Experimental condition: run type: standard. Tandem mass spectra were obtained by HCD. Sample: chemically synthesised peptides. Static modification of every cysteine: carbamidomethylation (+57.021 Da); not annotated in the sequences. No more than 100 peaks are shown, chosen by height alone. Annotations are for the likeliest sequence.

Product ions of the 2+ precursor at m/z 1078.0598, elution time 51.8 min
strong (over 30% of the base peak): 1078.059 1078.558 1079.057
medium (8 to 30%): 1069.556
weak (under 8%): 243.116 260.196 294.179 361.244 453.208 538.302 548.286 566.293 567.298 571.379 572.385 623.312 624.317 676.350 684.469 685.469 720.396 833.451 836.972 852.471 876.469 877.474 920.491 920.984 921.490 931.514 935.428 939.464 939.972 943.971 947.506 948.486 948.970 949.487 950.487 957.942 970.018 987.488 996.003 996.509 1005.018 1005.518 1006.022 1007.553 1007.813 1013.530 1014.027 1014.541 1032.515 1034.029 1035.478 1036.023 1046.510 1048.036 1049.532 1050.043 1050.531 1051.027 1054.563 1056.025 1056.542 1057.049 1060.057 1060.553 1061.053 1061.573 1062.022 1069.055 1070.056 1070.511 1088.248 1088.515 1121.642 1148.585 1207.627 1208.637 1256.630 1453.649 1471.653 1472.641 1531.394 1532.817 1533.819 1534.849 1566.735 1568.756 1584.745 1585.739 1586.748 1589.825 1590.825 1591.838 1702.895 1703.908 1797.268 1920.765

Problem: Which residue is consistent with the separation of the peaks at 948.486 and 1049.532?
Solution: The separation is 101.046, consistent with threonine (T) at residue mass 101.048.

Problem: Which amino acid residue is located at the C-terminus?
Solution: Lysine (K)

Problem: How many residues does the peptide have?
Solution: Its length is 19 residues.

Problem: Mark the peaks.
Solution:
260.196 y2 +IK
361.244 y3 +T
571.379 y5 +PL
684.469 y6 +I
1207.627 y10
1532.817 y13 +PLD
1589.825 y14 +G
1702.895 y15 +L
920.491 y16^2+ +H
970.018 y17^2+ +V
1013.530 y18^2+ +S
453.208 b4
566.293 b5 +L
623.312 b6 +G
833.451 b8 +PL
948.486 b9 +D
1049.532 b10 +T
1471.653 b13 +FCD
1584.745 b14 +I
1005.018 b18^2+
548.286 b5-H2O
1453.649 b13-H2O
1566.735 b14-H2O
939.464 b17-H2O^2+
996.003 b18-H2O^2+
538.302 a5
1069.055 precursor-H2O^2+
1078.059 precursor^2+
567.298 b5 13C
572.385 y5 13C
624.317 b6 13C
685.469 y6 13C
939.972 b17-H2O^2+ 13C
949.487 b9 13C
950.487 b9 13C2
996.509 b18-H2O^2+ 13C
1005.518 b18^2+ 13C
1006.022 b18^2+ 13C2
1014.027 y18^2+ 13C
1069.556 precursor-H2O^2+ 13C
1070.056 precursor-H2O^2+ 13C2
1078.558 precursor^2+ 13C
1079.057 precursor^2+ 13C2
1208.637 y10 13C
1533.819 y13 13C
1585.739 b14 13C
1586.748 b14 13C2
1590.825 y14 13C
1591.838 y14 13C2
1703.908 y15 13C

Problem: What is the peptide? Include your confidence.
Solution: ESVHLGPLDTFCDIPLTIK (very high, 99%)

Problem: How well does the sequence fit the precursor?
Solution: The deviation from the calculated m/z of 1078.0588 is +0.9 ppm.